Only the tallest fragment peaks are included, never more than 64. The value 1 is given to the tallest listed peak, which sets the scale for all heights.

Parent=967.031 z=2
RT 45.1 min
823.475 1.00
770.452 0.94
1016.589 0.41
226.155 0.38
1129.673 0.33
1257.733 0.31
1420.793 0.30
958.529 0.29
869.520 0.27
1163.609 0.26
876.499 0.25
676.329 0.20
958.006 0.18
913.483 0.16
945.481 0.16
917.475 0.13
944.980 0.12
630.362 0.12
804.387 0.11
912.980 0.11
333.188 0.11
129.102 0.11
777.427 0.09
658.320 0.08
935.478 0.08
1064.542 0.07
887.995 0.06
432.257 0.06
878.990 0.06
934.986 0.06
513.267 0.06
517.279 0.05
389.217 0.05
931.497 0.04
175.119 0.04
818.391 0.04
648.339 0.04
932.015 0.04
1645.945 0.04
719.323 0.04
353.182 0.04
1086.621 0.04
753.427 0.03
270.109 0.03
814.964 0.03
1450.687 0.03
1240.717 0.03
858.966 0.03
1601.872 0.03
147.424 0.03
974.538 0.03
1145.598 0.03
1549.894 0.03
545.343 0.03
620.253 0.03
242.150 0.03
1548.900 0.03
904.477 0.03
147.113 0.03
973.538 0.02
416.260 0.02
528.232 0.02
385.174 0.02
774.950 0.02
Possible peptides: {"ASEPKYQLFVPQLVTGR": "confident"}
Modifications: none
Elemental formula: C89H141N23O25
Bonds covered: 13 of 16
Precursor neutral mass: 1932.047 Da
Residues whose order the peaks leave open: A1-S2, P11-Q12, T15-G16
Interpreted peaks: 175.119 is y1+ | 226.155 is int(PK) | 242.150 is int(QL) | 270.109 is b3-H2O+ | 333.188 is y3+ | 385.174 is b4+ | 389.217 is int(PKY) | 432.257 is y4+ | 513.267 is b5+ | 517.279 is int(PKYQ) | 545.343 is y5+ | 630.362 is int(PKYQL) | 648.339 is a6+ | 658.320 is b6-H2O+ | 676.329 is b6+ | 753.427 is y7-NH3+ | 770.452 is y7+ | 774.950 is y13++ | 777.427 is int(PKYQLF) | 804.387 is b7+ | 814.964 is y14-NH3++ | 823.475 is y14++ | 869.520 is y8+ | 878.990 is y15-H2O++ | 887.995 is y15++ | 917.475 is b8+ | 1016.589 is y9+ | 1064.542 is b9+ | 1129.673 is y10+ | 1145.598 is b10-H2O+ | 1163.609 is b10+ | 1240.717 is y11-NH3+ | 1257.733 is y11+ | 1420.793 is y12+ | 1548.900 is y13+ | 1549.894 is y13+ iso1 | 1645.945 is y14+

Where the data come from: The sample: run type: standard. The technique used to fragment the peptides was HCD. These are synthetic peptides, not a digest.